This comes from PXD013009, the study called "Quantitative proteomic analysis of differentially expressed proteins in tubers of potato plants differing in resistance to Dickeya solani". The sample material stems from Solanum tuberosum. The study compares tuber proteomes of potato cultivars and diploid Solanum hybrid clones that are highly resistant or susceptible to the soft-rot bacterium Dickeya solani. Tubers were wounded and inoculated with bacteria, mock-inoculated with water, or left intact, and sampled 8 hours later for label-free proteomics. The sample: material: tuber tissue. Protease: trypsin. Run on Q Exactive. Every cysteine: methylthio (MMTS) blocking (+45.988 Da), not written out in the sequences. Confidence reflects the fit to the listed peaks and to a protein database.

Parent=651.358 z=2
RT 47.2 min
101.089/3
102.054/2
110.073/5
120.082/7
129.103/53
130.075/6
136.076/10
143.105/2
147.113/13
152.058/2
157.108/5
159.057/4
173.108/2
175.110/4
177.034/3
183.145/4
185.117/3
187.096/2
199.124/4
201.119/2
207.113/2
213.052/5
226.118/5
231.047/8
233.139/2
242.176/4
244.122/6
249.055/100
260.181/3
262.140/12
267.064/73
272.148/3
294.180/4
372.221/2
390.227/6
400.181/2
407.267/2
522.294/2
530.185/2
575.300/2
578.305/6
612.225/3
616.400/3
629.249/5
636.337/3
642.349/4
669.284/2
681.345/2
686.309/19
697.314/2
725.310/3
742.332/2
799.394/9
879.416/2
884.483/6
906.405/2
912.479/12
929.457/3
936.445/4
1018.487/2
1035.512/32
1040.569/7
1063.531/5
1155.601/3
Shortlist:
1. RDEGIDLLKDK, very strong
Mods: none
Elemental formula: C55H96N16O20
Matched intensity: 29%
Cleavages seen: 5 of 10
Precursor neutral mass: 1300.701 Da
Order not shown by the fragments: R1-D6
Fragment ions: 147.113 = y1; 262.140 = y2; 616.400 = y5; 686.309 = b6; 799.394 = b7; 912.479 = b8; 1040.569 = b9; 1155.601 = b10; 578.305 = b10²⁺; 129.103 = y1-H2O; 372.221 = y3-H2O; 669.284 = b6-NH3; 884.483 = a8; 642.349 = precursor-H2O²⁺; 102.054 = imm. E